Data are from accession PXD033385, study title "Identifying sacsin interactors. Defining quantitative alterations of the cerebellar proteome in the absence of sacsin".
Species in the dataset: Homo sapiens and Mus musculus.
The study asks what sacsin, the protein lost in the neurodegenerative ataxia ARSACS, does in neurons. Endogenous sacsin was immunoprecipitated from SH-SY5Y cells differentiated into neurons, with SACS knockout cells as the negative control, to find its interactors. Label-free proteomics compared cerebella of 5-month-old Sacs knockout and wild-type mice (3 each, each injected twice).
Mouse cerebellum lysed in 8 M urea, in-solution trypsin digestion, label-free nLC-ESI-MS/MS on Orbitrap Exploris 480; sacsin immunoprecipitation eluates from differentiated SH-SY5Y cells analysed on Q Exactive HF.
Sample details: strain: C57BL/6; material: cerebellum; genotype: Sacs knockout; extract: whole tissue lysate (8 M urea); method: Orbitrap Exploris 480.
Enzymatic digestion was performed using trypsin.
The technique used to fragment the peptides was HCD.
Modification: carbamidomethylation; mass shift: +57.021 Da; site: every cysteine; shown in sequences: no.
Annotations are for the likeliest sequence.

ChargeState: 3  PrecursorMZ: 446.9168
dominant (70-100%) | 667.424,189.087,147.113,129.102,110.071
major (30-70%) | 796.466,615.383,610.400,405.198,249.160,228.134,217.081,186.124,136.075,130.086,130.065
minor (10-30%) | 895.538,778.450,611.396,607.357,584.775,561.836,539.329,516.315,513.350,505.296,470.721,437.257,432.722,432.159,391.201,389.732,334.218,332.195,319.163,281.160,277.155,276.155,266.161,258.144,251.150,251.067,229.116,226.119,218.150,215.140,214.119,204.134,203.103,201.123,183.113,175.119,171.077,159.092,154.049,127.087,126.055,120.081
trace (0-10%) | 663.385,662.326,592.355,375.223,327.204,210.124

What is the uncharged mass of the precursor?
Neutral mass: 1337.729 Da; formula: (m/z − 1.00728) × 3.

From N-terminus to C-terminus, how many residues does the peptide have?
Length: 12 residues.

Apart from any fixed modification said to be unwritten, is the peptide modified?
No, none.

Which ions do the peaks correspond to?
ion	m/z
y(1) +K	147.11
y(4) +PRI	513.35
y(5) +P	610.40
y(6) +G	667.42
y(6) 2+	334.22
y(7) +E	796.47
y(8) +V	895.54
y(9) 2+ +N	505.30
y(10) 2+ +I	561.84
b(2) +SE	217.08
y(1)-H2O	129.10
y(1)-NH3	130.09
y(7)-H2O	778.45
y(7)-H2O 2+	389.73
a(2)	189.09
internal INV	327.20

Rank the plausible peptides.
  SEINVEGPPRIK (confidence 0.99)

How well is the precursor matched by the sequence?
m/z (calc) = 446.9174; error = -1.3 ppm.

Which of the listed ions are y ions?
y1, y4, y5, y6, y7, y8, y9 and y10.

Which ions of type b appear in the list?
b2.

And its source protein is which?
Basigin (Bsg, P18572, Mus musculus), residues 213 to 224.